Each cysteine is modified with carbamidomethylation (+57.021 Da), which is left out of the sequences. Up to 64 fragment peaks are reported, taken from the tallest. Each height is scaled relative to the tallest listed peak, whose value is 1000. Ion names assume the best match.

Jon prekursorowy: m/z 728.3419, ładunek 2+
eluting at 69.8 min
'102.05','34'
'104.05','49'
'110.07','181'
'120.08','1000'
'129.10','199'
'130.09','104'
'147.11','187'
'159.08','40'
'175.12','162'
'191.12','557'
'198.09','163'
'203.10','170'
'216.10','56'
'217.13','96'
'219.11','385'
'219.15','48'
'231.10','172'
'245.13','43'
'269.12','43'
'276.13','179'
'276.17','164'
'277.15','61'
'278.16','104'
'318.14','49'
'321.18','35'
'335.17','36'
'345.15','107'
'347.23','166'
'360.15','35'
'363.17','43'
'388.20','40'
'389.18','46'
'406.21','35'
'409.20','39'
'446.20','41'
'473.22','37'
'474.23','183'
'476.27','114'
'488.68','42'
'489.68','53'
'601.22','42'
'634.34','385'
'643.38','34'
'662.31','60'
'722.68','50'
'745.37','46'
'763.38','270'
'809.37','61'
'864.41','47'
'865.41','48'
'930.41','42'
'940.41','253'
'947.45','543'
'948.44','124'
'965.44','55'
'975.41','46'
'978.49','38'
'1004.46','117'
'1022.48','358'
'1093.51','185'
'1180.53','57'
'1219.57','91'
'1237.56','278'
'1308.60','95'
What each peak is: y1 +K (147.11), y3 +SL (347.23), y4 +E (476.27), y6 +GT (634.34), y7 +E (763.38), y8 +W(ox) (965.44), y9 +G (1022.48), y10 +A (1093.51), y11 +S (1180.53), y12 +G (1237.56), y13 +A (1308.60), b2 +FA (219.11), b3 +G (276.13), b4 +S (363.17), y1-H2O (129.10), y1-NH3 (130.09), y7-H2O (745.37), y8-H2O (947.45), y8-NH3 (948.44), y8-H2O^2+ (474.23), y9-H2O (1004.46), y12-H2O (1219.57), b4-H2O (345.15), b6-H2O (473.22), a2 (191.12), a4 (335.17), int(SA) (159.08), int(AGS-H2O) (198.09), int(TE-CO) (203.10), int(AGS) (216.10), int(TE) (231.10), imm E (102.05), imm F (120.08)
Peptide: FAGSAGW(ox)EGTESLK
Probability: 90%
Modifications: oxidation on W7
Molecular formula: C64H94N16O23
Calculated monoisotopic mass: 1454.6678 Da
Bond coverage: 11 of 13
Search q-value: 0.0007
Organism: Mus musculus
Order taken from the database: G9-T10, S12-L13

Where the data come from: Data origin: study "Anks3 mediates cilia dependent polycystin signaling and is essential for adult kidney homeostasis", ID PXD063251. Derived from Mus musculus. The sample: strain: Pkd1 flox/flox; Pax8rtTA; TetOCre; material: primary kidney cell culture; extract: anti-Anks3 immunoprecipitate, 75 kDa gel band. For digestion, trypsin was used. Mass spectrometer used: Q Exactive Plus.